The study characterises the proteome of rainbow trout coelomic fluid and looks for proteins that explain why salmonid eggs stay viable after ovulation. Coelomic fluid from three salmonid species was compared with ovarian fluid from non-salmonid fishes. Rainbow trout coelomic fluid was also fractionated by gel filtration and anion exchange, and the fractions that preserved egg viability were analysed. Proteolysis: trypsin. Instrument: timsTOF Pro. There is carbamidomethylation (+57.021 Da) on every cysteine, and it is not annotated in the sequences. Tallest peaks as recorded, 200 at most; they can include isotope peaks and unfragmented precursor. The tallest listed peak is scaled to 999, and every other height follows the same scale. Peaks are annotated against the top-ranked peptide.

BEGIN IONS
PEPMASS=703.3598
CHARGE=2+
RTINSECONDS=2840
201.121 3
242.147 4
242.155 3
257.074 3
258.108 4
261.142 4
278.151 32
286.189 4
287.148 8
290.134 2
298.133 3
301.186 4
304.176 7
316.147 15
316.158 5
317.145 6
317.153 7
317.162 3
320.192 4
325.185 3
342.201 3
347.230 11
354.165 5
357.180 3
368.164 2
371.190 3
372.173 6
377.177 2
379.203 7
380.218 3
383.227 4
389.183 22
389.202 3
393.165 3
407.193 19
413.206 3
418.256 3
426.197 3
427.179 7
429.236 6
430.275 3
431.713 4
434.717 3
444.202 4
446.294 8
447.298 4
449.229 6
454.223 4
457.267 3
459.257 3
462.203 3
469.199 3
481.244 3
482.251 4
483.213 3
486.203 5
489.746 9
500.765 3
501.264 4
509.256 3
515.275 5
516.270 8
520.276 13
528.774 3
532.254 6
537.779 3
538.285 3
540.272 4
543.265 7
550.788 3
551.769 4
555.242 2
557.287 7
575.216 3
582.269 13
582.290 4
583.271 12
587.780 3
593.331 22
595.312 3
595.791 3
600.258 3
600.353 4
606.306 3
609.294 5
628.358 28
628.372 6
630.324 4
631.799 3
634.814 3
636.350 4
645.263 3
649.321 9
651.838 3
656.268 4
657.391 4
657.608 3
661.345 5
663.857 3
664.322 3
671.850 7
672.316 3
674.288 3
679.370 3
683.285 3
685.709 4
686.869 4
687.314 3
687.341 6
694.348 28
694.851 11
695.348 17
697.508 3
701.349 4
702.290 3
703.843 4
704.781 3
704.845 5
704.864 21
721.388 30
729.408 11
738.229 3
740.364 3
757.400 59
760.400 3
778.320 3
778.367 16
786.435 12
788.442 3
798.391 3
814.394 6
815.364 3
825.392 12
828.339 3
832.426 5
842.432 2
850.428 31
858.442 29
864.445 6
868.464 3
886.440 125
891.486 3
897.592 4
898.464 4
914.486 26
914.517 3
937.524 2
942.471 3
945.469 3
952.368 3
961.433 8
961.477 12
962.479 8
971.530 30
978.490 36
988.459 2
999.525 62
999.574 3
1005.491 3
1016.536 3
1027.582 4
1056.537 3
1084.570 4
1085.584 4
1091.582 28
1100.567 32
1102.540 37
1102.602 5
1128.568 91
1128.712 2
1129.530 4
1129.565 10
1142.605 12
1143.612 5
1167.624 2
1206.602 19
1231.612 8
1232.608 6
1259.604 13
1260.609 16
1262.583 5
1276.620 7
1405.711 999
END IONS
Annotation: 278.151 [y2], 407.193 [y3], 520.276 [y4], 649.321 [y5], 778.367 [y6], 1005.491 [y8], 1102.540 [y9], 551.769 [y9++], 304.176 [b2], 515.275 [b4], 628.358 [b5], 757.400 [b6], 379.203 [b6++], 886.440 [b7], 999.525 [b8], 1128.568 [b9], 1259.604 [b10], 389.183 [y3-H2O], 316.158 [y5-H2O++], 988.459 [y8-NH3], 543.265 [y9-NH3++], 287.148 [b2-NH3], 740.364 [b6-NH3], 434.717 [b7-H2O++], 729.408 [a6], 858.442 [a7], 971.530 [a8], 1100.567 [a9], 1231.612 [a10], 694.348 [parent-H2O++], 1405.711 [parent], 325.185 [int PNI], 354.165 [int IEE-H2O], 372.173 [int IEE], 583.271 [int PNIEE], 694.851 [parent-H2O++ iso1], 695.348 [parent-H2O++ iso2], 1129.565 [b9 iso1], 1232.608 [a10 iso1]
Hits:
1) FRPNIEEIEMK, 0.99
PTMs: none
Elemental formula: C62H100N16O19S
Calculated mass: 1404.7071 Da
Matched intensity: 69%
Neutral mass: 1404.705 Da
Order not shown by the fragments: F1-R2
Probably co-isolated: SLDLQEQM(ox)VSIK (2+), giving 201.121 [b2], 316.147 [b3], 347.230 [y3], 429.236 [b4], 446.294 [y4], 593.331 [y5], 721.388 [y6], 814.394 [b7], 850.428 [y7], 961.433 [b8], 978.490 [y8], 1206.602 [y10], 1260.609 [b11]